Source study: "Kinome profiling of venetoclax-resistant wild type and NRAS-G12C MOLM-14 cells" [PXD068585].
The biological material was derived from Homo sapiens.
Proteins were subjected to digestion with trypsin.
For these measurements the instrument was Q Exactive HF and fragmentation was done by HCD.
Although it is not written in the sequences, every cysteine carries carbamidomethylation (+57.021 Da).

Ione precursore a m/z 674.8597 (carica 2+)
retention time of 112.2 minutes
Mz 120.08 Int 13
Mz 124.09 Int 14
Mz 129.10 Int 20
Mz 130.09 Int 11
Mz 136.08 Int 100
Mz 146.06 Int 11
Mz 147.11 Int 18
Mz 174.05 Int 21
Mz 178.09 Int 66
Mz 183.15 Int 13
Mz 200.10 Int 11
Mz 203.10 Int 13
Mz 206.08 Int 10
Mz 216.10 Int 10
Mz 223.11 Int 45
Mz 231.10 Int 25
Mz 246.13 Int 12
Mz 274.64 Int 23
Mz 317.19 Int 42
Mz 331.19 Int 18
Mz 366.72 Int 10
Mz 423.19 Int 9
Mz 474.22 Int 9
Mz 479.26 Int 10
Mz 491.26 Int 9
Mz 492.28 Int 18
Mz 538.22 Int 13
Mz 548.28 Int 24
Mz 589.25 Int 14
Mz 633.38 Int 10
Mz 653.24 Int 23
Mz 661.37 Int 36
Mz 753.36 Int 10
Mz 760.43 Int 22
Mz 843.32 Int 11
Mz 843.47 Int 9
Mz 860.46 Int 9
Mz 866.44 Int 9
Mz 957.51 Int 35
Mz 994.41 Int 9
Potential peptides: unassigned